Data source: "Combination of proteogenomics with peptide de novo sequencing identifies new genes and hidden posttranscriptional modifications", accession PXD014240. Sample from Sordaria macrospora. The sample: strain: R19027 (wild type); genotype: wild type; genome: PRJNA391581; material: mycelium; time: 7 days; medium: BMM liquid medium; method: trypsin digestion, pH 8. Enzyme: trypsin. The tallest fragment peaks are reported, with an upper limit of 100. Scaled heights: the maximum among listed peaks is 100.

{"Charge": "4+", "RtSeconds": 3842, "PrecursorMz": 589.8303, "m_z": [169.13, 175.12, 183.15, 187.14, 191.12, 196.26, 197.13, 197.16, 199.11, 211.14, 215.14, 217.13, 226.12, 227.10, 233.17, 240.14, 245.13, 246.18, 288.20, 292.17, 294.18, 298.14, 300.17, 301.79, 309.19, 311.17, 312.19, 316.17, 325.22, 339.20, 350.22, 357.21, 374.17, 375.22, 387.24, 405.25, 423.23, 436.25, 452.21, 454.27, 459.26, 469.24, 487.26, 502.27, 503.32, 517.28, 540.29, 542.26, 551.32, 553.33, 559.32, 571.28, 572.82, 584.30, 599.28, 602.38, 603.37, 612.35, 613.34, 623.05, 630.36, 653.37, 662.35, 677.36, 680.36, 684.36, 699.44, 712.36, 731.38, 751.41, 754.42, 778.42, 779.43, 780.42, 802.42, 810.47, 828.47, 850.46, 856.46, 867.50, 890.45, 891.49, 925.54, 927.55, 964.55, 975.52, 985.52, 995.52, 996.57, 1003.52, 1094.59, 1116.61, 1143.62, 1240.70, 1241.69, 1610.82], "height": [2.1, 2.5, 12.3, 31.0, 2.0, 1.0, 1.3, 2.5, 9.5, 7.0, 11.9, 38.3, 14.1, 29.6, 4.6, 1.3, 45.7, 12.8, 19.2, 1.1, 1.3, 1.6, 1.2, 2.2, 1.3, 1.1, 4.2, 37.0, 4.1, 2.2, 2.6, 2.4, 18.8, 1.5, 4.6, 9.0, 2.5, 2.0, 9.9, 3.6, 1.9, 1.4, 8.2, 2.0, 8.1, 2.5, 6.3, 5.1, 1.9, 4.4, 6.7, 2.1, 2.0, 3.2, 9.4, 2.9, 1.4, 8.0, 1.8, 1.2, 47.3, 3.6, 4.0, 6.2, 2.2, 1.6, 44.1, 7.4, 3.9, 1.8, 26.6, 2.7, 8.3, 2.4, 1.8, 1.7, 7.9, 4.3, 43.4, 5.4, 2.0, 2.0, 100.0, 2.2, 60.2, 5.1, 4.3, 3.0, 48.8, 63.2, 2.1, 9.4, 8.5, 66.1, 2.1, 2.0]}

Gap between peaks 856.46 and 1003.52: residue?
The gap amounts to 147.06; the matching residue is phenylalanine (F) at residue mass 147.07.

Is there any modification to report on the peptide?
No, none.

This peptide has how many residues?
Residue count: 21.

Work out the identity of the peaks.
- internal-PV-CO, 169.13
- internal-LP-CO, 183.15
- internal-PV, 197.13
- internal-PE-CO, 199.11
- internal-LP, 211.14
- internal-PF-CO, 217.13
- internal-PGA, 226.12
- internal-PE, 227.10
- internal-PF, 245.13
- y2, 246.18
- b2, 292.17
- internal-APE, 298.14
- internal-PFA, 316.17
- internal-PVK, 325.22
- internal-LPGA, 339.20
- y6++, 350.22
- y3-H2O, 357.21
- internal-PEF, 374.17
- y3, 375.22
- b3-H2O, 387.24
- b3, 405.25
- internal-PEPV, 423.23
- internal-PGAPE, 452.21
- y8-H2O++, 454.27
- internal-PEFI, 487.26
- b9++, 502.27
- y4, 503.32
- internal-PFAPE, 542.26
- internal-PEPVK, 551.32
- internal-PVKEV, 553.33
- b5, 559.32
- internal-PEFIP, 584.30
- internal-PGAPEF, 599.28
- y5, 602.38
- b6-H2O, 612.35
- b6, 630.36
- internal-PEPVKE, 680.36
- y6, 699.44
- y7-H2O, 810.47
- y7, 828.47
- b8, 856.46
- y8, 925.54
- a9, 975.52
- b9-H2O, 985.52
- y9, 996.57
- b9, 1003.52
- b10, 1116.61
- y10, 1143.62
- y11, 1240.70

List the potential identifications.
KYLPGAPEFIPFAPEPVKEVK (high, 99%)

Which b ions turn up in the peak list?
b2, b3, b5, b6, b8, b9 and b10.